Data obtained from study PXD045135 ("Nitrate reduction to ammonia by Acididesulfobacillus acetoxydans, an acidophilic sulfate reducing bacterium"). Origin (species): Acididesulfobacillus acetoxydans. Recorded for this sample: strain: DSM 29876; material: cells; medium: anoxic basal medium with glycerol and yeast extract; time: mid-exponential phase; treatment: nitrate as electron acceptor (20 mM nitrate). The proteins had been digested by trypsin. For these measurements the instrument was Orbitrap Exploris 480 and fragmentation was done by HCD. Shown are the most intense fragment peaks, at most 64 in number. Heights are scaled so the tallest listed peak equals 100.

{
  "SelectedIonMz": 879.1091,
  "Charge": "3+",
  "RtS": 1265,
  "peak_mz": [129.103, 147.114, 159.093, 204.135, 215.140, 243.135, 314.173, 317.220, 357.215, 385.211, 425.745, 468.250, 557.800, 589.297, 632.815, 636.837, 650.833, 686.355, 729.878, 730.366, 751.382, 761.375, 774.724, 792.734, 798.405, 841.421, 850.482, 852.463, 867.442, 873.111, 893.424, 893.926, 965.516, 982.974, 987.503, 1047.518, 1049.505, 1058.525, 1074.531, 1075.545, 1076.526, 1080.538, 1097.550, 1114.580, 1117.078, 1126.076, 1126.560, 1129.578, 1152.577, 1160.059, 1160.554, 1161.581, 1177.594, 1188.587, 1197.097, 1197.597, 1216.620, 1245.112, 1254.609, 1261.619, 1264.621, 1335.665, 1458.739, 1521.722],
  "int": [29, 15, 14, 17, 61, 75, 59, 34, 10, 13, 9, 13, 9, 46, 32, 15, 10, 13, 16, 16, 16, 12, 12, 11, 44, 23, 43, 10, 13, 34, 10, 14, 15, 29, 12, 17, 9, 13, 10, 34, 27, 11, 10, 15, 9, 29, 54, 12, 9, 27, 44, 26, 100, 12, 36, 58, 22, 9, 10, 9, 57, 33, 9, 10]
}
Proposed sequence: LEAATGKGEKEWASPDDYRVDLGK (confidence 99%)
Formula: C115H179N31O40
Mass error: +4.9 ppm
Matched intensity: 78%
Backbone bonds with an ion: 16 of 23
What each peak is: 129.103 [y1-H2O+], 147.114 [y1+], 159.093 [imm(W)], 204.135 [y2+], 215.140 [a2+], 243.135 [b2+], 314.173 [b3+], 317.220 [y3+], 357.215 [a4+], 385.211 [b4+], 425.745 [y7++], 468.250 [b5-H2O+], 557.800 [b11++], 589.297 [y10++], 632.815 [y11++], 650.833 [b12++], 686.355 [b13++], 729.878 [b14++], 761.375 [y13++], 774.724 [y21+++], 798.405 [y22+++], 850.482 [y7+], 873.111 [precursor-H2O+++], 893.424 [b17++], 893.926 [b17++ 13C], 965.516 [y8+], 982.974 [y17++], 1075.545 [y19++], 1080.538 [y9+], 1097.550 [b11-NH3+], 1114.580 [b11+], 1152.577 [y21-H2O++], 1160.059 [b21++], 1160.554 [y10-NH3+], 1161.581 [y21++], 1177.594 [y10+], 1188.587 [y22-NH3++], 1197.097 [y22++], 1197.597 [y22++ 13C], 1245.112 [b23++], 1261.619 [y23++], 1264.621 [y11+], 1335.665 [y12+], 1458.739 [b14+], 1521.722 [y13+]